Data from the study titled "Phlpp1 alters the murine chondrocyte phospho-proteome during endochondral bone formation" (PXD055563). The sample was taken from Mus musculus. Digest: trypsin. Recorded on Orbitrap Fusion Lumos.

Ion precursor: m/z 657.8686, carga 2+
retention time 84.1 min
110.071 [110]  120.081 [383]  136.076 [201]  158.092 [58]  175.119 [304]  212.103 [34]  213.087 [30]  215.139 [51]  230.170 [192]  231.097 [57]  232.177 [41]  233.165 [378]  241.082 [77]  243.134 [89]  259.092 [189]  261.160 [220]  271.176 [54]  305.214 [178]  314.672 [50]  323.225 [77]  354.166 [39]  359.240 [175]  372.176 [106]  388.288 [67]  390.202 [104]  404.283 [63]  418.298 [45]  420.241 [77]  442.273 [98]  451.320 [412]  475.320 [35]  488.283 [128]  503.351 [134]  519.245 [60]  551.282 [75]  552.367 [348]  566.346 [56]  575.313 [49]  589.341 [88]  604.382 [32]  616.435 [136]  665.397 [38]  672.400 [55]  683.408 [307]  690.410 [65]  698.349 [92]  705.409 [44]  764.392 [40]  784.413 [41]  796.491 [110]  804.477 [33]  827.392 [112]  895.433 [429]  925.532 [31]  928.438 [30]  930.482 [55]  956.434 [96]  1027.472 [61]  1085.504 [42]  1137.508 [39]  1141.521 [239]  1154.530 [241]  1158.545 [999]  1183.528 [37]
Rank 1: FLEEIMTK(tmtpro) (high, 99%)
Mods: a TMTpro tag on K8
Calculated monoisotopic mass: 1313.7226 Da
Precursor error: +0.1 ppm
Matched intensity: 33%
Cleavages seen: 6 of 7
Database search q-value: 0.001
Organism: Mus musculus
Observed mass: 1313.723 Da
Residues whose order the peaks leave open: F1-L2
Explained peaks:
* 120.081 = imm F
* 233.165 = a2
* 261.160 = b2
* 305.214 = tag ion
* 354.166 = int LEE-H2O
* 372.176 = int LEE
* 390.202 = b3
* 451.320 = y1
* 519.245 = b4
* 552.367 = y2
* 665.397 = y3-H2O
* 683.408 = y3
* 796.491 = y4
* 925.532 = y5